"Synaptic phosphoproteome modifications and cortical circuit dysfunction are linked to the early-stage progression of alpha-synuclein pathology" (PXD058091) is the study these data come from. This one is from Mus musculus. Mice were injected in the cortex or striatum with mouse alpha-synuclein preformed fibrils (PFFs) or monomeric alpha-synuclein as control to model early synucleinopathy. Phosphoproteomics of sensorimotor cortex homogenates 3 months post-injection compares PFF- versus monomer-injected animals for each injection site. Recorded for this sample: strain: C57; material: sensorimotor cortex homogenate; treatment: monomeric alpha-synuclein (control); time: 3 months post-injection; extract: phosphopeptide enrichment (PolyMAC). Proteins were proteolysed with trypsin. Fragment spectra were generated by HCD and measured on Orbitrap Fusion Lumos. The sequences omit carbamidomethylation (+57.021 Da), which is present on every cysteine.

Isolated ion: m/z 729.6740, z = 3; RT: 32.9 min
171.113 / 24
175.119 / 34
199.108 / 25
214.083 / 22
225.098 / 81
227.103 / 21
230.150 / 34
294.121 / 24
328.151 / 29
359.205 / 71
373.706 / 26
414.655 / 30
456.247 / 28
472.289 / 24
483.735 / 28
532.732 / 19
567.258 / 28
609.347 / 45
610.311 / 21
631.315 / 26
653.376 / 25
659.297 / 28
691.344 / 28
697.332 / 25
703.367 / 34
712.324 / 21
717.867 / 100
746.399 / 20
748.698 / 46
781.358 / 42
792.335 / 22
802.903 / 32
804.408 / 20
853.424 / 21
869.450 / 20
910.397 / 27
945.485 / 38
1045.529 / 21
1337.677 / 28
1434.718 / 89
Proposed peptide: GSSRYSPSQNS[+79.9663]PIHHIPSR
Chance of being right: 0.40
Other contenders: GSSRYS[+79.9663]PSQNSPIHHIPSR (confidence 0.20); GSS[+79.9663]RYSPSQNSPIHHIPSR (confidence 0.10); GSSRYSPS[+79.9663]QNSPIHHIPSR (confidence 0.10)
Positional isomers that this scan does not fully resolve.
Labelled peaks (first sequence): 175.119: y1, 214.083: b3-H2O, 359.205: y3, 373.706: y6++, 472.289: y4, 532.732: b10++, 567.258: b11-H3PO4++, 609.347: y5, 746.399: y6